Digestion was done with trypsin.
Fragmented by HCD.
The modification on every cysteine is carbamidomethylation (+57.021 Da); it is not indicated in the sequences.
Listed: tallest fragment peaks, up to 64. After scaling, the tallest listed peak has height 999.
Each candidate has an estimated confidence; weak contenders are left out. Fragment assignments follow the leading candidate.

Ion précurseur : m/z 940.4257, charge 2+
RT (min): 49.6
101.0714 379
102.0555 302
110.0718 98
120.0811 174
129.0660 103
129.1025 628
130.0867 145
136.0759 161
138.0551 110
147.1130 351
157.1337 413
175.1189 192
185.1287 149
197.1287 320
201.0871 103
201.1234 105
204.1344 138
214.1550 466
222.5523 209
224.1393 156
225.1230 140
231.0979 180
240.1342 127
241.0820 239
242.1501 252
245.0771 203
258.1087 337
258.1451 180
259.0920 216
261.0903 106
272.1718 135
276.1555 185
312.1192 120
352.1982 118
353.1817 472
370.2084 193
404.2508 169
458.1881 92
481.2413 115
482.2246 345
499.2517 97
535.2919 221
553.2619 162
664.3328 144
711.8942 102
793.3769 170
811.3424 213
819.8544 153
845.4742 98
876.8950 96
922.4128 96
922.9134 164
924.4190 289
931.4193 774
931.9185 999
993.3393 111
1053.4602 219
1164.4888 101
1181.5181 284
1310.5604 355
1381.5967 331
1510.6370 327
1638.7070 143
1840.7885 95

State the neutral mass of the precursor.
M = (m/z − 1.00728) × 2 = 1878.837 Da.

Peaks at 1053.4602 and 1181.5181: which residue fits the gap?
The difference is 128.0579, which corresponds to glutamine (Q), residue mass 128.0586.

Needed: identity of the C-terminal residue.
Residue: lysine (K).

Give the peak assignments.
a1 (101.07) | Imm-E (102.06) | y1-H2O (129.10) | y1-NH3 (130.09) | y1 (147.11) | internal EA (201.09) | a2 (214.16) | b2-H2O (224.14) | b2-NH3 (225.12) | internal EE-CO (231.10) | internal EE-H2O (241.08) | b2 (242.15) | internal QE (258.11) | y2-H2O (258.15) | internal EE (259.09) | internal EM (261.09) | y2 (276.16) | b3-H2O (352.20) | b3-NH3 (353.18) | b3 (370.21) | y3 (404.25) | internal QEAE (458.19) | b4-H2O (481.24) | b4-NH3 (482.22) | b4 (499.25) | y4 (535.29) | b5-NH3 (553.26) | y5 (664.33) | y6 (793.38) | y13-NH3(2+) (811.34) | y13(2+) (819.85) | y7 (924.42) | p-H2O(2+) (931.42) | p-NH3(2+) (931.92) | y8 (1053.46) | y9-NH3 (1164.49) | y9 (1181.52) | y10 (1310.56) | y11 (1381.60) | y12 (1510.64) | y13 (1638.71)

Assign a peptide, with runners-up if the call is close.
{"QLQEAEQEMEEMKEK": 0.99}

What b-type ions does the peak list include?
b2, b3 and b4.

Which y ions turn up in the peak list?
y1, y2, y3, y4, y5, y6, y7, y8, y9, y10, y11, y12 and y13.

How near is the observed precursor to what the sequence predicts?
With a calculated m/z of 940.4242, the error comes to +1.6 ppm.

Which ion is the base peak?
You are looking at p-NH3(2+) at m/z 931.9185, which corresponds to the whole peptide after loss of ammonia.